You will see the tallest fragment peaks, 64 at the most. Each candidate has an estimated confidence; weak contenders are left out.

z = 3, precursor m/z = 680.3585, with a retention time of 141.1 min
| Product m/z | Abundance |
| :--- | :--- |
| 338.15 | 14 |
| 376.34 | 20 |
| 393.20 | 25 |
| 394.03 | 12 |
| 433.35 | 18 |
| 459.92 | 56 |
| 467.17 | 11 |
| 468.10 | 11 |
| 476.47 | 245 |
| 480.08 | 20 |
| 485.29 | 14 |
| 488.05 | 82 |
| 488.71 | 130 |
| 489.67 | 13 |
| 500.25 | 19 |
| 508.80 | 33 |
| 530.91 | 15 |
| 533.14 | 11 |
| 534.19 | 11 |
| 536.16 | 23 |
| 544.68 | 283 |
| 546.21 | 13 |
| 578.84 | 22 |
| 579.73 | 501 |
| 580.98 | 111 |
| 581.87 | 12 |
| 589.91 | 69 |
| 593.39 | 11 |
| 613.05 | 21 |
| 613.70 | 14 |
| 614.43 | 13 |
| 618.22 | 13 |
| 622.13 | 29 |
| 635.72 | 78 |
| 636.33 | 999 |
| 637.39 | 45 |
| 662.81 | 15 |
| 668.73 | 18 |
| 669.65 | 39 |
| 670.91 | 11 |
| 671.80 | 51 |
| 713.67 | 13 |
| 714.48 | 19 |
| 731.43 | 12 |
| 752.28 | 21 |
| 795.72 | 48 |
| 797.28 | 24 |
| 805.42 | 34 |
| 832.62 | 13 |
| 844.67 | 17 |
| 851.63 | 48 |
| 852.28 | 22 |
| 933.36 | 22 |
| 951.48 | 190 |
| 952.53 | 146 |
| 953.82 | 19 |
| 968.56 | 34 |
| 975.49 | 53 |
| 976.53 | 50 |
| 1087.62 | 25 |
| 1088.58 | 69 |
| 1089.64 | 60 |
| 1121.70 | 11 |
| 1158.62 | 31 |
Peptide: (+229.16)-GDMGSQLGLPGLAQFYR (confidence 0.90)
Modified residues: a TMT 6/10/11-plex tag on the N-terminus; Chemical formula: C88[13C]4H144N23[15N]O26S; Calculated monoisotopic mass: 2038.0509 Da; Mass error: +1.4 ppm; Matched intensity: 30%; Backbone bonds with an ion: 4 of 16; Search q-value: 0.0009; Protein: Pyruvate kinase (PAPYR_2886, A0ABQ8UQU1); Protein positions: 249-265; Protein's organism: Paratrimastix pyriformis; Neutral mass: 2038.054 Da
Fragment assignments: [(476.47, "y8++"), (488.71, "b8++"), (544.68, "b9++"), (805.42, "b6"), (851.63, "b15++"), (951.48, "y8"), (952.53, "y8 13C"), (975.49, "b8"), (1088.58, "b9"), (1089.64, "b9 13C")]

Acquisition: Material from Paratrimastix pyriformis was analysed. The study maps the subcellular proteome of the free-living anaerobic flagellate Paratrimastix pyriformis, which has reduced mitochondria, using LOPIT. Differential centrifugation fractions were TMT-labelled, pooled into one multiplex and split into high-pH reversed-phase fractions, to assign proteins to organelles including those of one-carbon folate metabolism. Recorded for this sample: material: cells; tmt channels: differential centrifugation subcellular fractions (LOPIT). The peptides result from digestion with trypsin. Precursors were fragmented using CID; instrument: Orbitrap Fusion. Fragment m/z values are accurate only to about 0.5.